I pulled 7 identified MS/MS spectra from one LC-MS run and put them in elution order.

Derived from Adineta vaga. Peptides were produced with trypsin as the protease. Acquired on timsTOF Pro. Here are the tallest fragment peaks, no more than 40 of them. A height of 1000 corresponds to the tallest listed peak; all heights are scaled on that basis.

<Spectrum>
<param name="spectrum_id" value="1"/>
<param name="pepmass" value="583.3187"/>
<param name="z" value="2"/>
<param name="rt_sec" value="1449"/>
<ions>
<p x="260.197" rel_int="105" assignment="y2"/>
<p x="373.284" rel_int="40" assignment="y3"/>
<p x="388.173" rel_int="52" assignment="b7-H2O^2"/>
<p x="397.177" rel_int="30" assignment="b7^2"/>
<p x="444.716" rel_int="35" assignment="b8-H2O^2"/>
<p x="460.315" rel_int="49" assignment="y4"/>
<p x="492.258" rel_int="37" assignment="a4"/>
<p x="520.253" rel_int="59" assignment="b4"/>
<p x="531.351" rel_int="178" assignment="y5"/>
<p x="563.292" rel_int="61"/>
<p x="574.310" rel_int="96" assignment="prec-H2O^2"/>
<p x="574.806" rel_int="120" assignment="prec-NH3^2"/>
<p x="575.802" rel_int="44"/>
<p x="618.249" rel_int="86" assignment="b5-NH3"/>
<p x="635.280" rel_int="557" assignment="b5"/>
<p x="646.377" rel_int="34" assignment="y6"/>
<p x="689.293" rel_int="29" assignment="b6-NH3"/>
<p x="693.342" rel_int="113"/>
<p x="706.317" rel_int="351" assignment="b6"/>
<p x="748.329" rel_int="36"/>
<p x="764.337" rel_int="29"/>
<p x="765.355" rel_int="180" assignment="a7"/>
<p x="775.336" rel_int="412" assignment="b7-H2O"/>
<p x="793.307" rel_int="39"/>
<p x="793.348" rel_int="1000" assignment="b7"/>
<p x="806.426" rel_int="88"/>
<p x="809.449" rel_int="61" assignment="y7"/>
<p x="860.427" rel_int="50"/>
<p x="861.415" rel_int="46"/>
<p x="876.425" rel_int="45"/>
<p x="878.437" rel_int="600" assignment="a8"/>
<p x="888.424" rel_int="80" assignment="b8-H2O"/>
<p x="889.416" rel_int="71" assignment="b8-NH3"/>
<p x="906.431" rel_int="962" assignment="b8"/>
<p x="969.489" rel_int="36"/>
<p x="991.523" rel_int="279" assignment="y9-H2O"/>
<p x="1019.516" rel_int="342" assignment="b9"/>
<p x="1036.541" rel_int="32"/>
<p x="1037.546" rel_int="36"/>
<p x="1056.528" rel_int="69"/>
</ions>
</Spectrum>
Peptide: RAEYDASLIK (99%)
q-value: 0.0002

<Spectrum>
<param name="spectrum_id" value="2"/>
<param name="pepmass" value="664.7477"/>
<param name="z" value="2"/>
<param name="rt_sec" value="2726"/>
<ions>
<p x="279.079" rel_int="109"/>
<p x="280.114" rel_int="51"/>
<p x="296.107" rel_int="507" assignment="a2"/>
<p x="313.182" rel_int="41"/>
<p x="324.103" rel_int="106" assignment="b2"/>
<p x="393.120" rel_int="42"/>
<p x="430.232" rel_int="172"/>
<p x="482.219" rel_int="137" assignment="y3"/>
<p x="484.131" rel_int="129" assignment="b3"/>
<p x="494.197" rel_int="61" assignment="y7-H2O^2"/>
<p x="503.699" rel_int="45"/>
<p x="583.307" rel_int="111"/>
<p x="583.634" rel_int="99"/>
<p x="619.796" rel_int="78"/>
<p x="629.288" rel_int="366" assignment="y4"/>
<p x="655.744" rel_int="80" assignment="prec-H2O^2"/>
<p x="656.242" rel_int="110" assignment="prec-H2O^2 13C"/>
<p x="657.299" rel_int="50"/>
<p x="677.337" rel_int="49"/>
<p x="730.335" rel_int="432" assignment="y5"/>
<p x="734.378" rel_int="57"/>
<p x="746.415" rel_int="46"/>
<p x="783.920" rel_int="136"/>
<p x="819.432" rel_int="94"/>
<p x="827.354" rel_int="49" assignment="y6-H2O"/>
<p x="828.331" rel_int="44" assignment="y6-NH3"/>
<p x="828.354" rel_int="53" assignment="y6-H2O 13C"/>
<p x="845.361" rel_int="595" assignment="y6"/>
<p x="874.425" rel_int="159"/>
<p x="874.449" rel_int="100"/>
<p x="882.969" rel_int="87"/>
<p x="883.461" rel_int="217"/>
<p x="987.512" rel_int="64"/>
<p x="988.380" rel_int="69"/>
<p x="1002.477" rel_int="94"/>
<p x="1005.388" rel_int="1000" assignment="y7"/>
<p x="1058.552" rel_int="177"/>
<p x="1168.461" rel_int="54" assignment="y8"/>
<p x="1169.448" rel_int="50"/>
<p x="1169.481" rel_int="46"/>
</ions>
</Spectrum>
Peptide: C(cam)YC(cam)DTFC(cam)FR (99%)
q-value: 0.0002

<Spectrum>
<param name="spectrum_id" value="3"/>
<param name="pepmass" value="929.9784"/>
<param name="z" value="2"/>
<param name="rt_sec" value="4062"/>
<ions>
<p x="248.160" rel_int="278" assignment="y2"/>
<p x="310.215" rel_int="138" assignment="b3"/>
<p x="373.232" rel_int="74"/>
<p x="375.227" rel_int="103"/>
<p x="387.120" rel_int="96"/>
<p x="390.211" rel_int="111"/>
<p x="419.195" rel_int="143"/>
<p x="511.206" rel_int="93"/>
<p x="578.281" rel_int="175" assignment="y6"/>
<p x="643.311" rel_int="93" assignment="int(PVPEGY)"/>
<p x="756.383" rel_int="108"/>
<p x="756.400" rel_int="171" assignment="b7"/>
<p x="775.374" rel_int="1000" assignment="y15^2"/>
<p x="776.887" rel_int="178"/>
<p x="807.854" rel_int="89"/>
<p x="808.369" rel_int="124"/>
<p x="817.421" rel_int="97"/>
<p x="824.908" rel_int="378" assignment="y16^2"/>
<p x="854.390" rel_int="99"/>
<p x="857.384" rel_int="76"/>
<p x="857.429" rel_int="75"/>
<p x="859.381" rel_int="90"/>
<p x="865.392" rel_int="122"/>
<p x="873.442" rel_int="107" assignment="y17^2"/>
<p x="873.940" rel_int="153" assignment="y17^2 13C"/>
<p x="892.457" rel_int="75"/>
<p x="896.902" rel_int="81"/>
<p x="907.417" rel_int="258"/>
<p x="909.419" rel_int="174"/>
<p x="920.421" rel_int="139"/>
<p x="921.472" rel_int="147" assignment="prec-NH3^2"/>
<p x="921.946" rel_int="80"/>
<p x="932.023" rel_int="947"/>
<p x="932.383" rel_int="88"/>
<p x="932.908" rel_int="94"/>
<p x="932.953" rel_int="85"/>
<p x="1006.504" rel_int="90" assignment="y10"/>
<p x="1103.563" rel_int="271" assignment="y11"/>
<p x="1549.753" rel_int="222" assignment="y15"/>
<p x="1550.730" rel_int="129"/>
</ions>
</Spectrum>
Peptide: IPVPEGYPSIDIGSADTK (90%)
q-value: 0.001

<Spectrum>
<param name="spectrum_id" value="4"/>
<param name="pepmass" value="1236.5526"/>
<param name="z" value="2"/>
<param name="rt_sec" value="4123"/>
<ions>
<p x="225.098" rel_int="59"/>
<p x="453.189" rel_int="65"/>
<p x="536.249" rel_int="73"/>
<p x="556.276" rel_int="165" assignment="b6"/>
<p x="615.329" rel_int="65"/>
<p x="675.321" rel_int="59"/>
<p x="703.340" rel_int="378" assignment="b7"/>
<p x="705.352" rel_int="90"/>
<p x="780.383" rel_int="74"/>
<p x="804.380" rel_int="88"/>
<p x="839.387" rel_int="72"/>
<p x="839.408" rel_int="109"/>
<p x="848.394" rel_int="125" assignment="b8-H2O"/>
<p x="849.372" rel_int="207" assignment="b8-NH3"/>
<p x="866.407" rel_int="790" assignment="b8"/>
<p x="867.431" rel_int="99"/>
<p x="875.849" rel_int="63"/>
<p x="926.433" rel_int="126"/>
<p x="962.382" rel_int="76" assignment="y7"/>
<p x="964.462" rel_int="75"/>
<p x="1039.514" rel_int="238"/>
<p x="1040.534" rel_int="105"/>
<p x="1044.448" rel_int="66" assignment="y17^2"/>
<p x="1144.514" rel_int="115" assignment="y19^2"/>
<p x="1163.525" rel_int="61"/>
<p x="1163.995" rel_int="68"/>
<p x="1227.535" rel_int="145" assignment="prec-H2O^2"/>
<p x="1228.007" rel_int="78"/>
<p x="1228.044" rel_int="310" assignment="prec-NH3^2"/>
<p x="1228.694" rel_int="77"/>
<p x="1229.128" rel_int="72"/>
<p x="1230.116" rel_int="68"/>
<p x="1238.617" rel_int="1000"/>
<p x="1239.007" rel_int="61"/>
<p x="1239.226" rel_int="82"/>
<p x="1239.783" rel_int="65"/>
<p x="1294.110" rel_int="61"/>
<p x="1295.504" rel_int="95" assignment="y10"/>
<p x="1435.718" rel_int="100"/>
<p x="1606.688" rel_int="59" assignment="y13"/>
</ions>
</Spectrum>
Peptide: SPLSGNFYPTLEGFTC(cam)EQC(cam)HK (90%)
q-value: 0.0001

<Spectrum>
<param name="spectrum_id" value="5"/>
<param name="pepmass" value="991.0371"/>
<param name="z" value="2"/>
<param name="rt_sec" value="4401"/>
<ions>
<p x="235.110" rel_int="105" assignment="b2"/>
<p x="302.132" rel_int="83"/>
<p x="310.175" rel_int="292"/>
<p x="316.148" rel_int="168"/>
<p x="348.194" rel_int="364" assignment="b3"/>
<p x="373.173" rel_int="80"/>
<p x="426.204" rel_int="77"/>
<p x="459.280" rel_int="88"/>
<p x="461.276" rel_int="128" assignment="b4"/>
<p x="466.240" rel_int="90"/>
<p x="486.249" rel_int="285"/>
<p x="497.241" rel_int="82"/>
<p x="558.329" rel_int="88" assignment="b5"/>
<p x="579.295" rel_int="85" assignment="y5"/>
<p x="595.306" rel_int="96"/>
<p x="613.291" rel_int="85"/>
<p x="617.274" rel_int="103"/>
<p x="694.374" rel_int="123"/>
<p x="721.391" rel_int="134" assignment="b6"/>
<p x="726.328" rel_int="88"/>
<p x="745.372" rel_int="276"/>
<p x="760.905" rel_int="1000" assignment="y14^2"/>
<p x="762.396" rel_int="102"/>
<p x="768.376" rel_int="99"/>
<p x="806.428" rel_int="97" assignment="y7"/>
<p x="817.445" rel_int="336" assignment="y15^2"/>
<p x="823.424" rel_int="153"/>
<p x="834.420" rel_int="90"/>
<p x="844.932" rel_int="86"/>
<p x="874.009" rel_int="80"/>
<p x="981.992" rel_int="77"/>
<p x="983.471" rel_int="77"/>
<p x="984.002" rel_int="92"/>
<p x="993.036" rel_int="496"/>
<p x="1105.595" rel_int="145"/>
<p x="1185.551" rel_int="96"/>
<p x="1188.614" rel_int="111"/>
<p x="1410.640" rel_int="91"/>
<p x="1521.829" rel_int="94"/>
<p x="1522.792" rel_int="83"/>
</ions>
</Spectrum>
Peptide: AYILPYGVNAIQVTTTEK (90%)
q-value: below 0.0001

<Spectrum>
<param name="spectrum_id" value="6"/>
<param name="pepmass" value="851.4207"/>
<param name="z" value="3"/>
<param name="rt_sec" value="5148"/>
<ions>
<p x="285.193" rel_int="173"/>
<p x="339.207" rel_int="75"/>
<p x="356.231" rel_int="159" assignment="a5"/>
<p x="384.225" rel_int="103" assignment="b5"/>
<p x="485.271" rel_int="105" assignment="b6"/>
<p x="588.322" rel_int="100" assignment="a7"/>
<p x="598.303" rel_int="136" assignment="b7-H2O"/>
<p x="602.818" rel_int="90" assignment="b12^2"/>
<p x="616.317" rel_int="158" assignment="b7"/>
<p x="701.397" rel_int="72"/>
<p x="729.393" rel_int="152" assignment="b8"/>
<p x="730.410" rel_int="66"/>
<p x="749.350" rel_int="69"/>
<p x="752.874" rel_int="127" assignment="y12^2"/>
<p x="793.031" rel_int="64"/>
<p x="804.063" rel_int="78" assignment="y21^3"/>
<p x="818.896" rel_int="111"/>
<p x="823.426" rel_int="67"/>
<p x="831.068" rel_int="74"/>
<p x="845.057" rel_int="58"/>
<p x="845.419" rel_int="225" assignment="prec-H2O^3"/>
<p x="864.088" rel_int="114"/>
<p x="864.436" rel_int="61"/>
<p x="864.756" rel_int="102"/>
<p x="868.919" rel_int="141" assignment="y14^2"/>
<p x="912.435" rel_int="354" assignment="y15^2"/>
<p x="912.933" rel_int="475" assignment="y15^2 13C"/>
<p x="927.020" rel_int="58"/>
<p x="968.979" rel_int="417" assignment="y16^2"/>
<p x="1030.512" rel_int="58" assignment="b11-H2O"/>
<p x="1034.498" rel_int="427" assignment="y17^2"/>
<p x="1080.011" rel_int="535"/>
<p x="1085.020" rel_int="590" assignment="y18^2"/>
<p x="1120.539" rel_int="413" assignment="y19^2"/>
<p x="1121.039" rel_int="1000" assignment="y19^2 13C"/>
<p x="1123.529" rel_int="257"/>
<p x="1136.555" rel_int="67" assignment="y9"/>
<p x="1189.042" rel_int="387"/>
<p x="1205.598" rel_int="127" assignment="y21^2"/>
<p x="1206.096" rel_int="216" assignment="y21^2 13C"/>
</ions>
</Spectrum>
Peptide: AAGLATMISTMRPDIDNLDEYVR (90%)
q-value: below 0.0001

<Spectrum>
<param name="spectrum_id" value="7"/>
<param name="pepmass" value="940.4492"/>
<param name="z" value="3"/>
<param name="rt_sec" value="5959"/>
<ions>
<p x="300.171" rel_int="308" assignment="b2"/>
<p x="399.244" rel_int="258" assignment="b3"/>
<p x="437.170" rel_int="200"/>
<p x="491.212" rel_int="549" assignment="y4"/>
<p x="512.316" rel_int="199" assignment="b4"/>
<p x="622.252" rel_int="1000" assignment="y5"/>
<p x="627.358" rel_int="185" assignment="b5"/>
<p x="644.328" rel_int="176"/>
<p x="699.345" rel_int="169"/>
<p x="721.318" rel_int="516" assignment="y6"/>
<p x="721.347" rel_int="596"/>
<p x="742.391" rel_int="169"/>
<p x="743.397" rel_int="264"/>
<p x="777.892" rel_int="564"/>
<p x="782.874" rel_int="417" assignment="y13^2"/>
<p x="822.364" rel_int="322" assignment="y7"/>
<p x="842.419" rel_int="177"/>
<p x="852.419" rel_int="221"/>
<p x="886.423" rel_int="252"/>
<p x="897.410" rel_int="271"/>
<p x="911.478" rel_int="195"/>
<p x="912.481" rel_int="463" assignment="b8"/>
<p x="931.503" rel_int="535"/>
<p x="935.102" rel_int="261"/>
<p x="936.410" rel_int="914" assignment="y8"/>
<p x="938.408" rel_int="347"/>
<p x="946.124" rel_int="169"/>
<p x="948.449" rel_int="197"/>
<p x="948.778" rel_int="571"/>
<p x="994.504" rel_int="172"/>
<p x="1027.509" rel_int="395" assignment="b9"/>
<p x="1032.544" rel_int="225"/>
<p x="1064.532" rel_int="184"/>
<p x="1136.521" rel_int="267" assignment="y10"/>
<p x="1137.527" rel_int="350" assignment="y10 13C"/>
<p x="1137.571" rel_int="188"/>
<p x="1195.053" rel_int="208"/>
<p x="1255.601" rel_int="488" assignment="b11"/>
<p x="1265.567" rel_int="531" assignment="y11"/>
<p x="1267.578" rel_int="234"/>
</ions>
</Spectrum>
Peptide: WIVLDGDIDPMWIESLNTVMDDNK (99%)
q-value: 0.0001